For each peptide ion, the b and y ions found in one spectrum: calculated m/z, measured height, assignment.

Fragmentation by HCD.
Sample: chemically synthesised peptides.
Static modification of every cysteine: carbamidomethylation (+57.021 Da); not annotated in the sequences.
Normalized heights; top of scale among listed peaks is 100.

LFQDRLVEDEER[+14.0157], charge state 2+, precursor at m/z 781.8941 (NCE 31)
'189.135' '41' y1
'261.160' '4' b2
'318.177' '70' y2
'447.220' '65' y3
'530.275' '100' y8++
'562.247' '18' y4
'587.789' '4' y9++
'651.818' '10' y10++
'660.346' '5' b5
'691.289' '11' y5
'725.352' '4' y11++
'790.358' '13' y6
'872.499' '10' b7
'903.442' '17' y7
'1001.541' '15' b8
'1116.568' '64' b9
'1245.611' '47' b10
'1374.654' '28' b11

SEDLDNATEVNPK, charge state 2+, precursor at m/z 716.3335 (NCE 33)
'147.113' '10' y1
'217.082' '51' b2
'244.166' '51' y2
'332.109' '100' b3
'358.208' '43' y3
'445.193' '7' b4
'457.277' '17' y4
'560.220' '8' b5
'586.320' '19' y5
'687.367' '47' y6
'745.300' '6' b7
'758.404' '32' y7
'846.348' '1' b8
'872.447' '30' y8
'987.474' '48' y9
'1074.459' '1' b10
'1100.558' '13' y10
'1215.585' '23' y11

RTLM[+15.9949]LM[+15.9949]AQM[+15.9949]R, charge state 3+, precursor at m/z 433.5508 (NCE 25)
'175.119' '7' y1
'225.610' '2' y3++
'258.156' '6' b2
'259.641' '51' b4++
'261.129' '8' y4++
'316.183' '15' b5++
'322.154' '10' y2
'334.646' '12' y5++
'371.240' '44' b3
'389.701' '23' b6++
'391.188' '10' y6++
'425.220' '2' b7++
'450.213' '28' y3
'464.706' '2' y7++
'518.276' '84' b4
'521.250' '100' y4
'631.360' '67' b5
'668.285' '30' y5
'778.395' '7' b6
'781.370' '11' y6
'849.432' '2' b7

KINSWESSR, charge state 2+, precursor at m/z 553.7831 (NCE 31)
'175.119' '7' y1
'242.186' '6' b2
'262.151' '6' y2
'349.183' '11' y3
'356.229' '2' b3
'478.226' '13' y4
'664.305' '20' y5
'751.337' '32' y6
'758.383' '1' b6
'845.415' '2' b7
'865.380' '100' y7
'978.464' '60' y8

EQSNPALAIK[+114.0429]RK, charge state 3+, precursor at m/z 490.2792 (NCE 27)
'258.108' '2' b2
'365.240' '3' y5++
'421.782' '5' y6++
'457.301' '6' y7++
'505.827' '100' y8++
'545.352' '2' y3
'562.849' '15' y9++
'606.365' '62' y10++
'658.436' '3' y4
'670.394' '1' y11++
'729.473' '6' y5
'842.557' '4' y6
'913.594' '1' y7
'1010.647' '2' y8

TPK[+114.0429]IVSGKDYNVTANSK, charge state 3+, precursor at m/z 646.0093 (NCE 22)
'147.113' '12' y1
'199.108' '16' b2
'234.145' '10' y2
'419.225' '8' y4
'441.246' '35' b3
'463.277' '16' b8++
'520.273' '47' y5
'520.790' '23' b9++
'554.330' '35' b4
'598.799' '18' y11++
'602.322' '25' b10++
'619.341' '28' y6
'642.315' '49' y12++
'653.398' '25' b5
'659.344' '20' b11++
'691.849' '100' y13++
'708.878' '34' b12++
'733.384' '28' y7
'740.430' '14' b6
'748.391' '80' y14++
'759.402' '6' b13++
'797.452' '6' b7
'851.942' '10' b15++
'869.460' '44' y15++
'895.458' '9' b16++
'896.447' '19' y8
'917.987' '12' y16++
'1011.474' '21' y9

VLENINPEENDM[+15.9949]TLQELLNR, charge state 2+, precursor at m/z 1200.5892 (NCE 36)
'175.119' '42' y1
'213.160' '100' b2
'289.162' '43' y2
'402.246' '47' y3
'456.245' '58' b4
'515.330' '79' y4
'569.329' '36' b5
'644.373' '50' y5
'683.372' '10' b6
'772.431' '54' y6
'885.515' '57' y7
'986.563' '32' y8
'1133.598' '17' y9
'1248.625' '6' y10
'1362.668' '11' y11
'1491.711' '12' y12
'1717.806' '32' y14

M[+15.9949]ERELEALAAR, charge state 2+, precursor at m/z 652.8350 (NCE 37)
'175.119' '100' y1
'246.156' '11' y2
'277.085' '4' b2
'317.193' '18' y3
'402.681' '4' b6++
'430.277' '14' y4
'433.186' '4' b3
'438.200' '6' b7++
'501.314' '59' y5
'514.796' '58' y9++
'579.317' '44' y10++
'630.357' '46' y6
'675.313' '2' b5
'743.441' '41' y7
'804.356' '10' b6
'872.484' '47' y8
'875.393' '18' b7
'988.477' '6' b8
'1059.514' '5' b9
'1130.551' '3' b10

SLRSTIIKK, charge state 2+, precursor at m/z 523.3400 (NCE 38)
'147.113' '48' y1
'201.123' '4' b2
'275.208' '30' y2
'357.224' '10' b3
'388.292' '4' y3
'444.257' '2' b4
'545.304' '32' b5
'658.388' '100' b6
'689.456' '2' y6
'771.472' '73' b7
'899.567' '54' b8

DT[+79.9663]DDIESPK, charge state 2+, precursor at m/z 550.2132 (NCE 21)
'147.113' '15' y1
'244.166' '55' y2
'297.048' '33' b2
'331.198' '100' y3
'460.240' '74' y4
'527.102' '23' b4
'573.324' '48' y5
'640.186' '9' b5
'688.351' '53' y6
'769.229' '13' b6
'803.378' '96' y7

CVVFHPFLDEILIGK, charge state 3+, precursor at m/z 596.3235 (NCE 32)
'147.113' '21' y1
'204.134' '72' y2
'260.106' '47' b2
'317.218' '35' y3
'359.175' '21' b3
'430.302' '27' y4
'506.243' '4' b4
'543.386' '13' y5
'558.271' '4' b9++
'572.834' '30' y10++
'622.792' '14' b10++
'641.364' '30' y11++
'643.302' '20' b5
'672.429' '10' y6
'714.898' '11' y12++
'764.432' '42' y13++
'787.456' '25' y7
'813.966' '14' y14++
'900.540' '32' y8
'1047.609' '22' y9
'1144.661' '100' y10
'1244.577' '23' b10
'1357.661' '11' b11

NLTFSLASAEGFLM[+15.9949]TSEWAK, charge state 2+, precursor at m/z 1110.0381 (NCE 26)
'147.113' '15' y1
'218.150' '17' y2
'228.134' '40' b2
'329.182' '27' b3
'404.229' '25' y3
'533.272' '7' y4
'563.282' '9' b5
'620.304' '20' y5
'676.366' '9' b6
'721.352' '31' y6
'747.404' '29' b7
'772.359' '5' y14++
'834.436' '9' b8
'868.387' '32' y7
'981.471' '32' y8
'1034.515' '6' b10
'1128.539' '28' y9
'1185.561' '79' y10
'1314.604' '63' y11
'1385.641' '41' y12
'1472.673' '100' y13
'1543.710' '79' y14
'1656.794' '18' y15
'1743.826' '22' y16

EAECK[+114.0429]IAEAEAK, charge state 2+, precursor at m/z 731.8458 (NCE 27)
'147.113' '14' y1
'201.087' '13' b2
'218.150' '47' y2
'330.130' '9' b3
'347.193' '16' y3
'418.230' '40' y4
'487.269' '4' y8++
'490.160' '4' b4
'547.272' '35' y5
'567.285' '49' y9++
'618.309' '100' y6
'631.806' '29' y10++
'667.324' '16' y11++
'731.393' '83' y7
'845.382' '14' b6
'916.419' '11' b7
'973.531' '30' y8
'1045.462' '9' b8
'1116.499' '8' b9
'1133.562' '23' y9
'1245.542' '8' b10
'1262.604' '9' y10
'1316.579' '4' b11

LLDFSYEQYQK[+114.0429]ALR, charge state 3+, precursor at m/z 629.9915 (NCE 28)
'175.119' '22' y1
'227.175' '43' b2
'288.203' '15' y2
'342.202' '26' b3
'359.240' '27' y3
'446.754' '5' y6++
'489.271' '2' b4
'510.783' '4' y7++
'575.304' '9' y8++
'576.303' '2' b5
'601.378' '30' y4
'656.836' '21' y9++
'700.352' '44' y10++
'729.437' '34' y5
'765.367' '4' b11++
'773.886' '33' y11++
'831.400' '100' y12++
'887.942' '27' y13++
'892.500' '49' y6
'996.467' '4' b8
'1020.559' '43' y7
'1149.601' '34' y8
'1312.664' '9' y9
'1399.696' '7' y10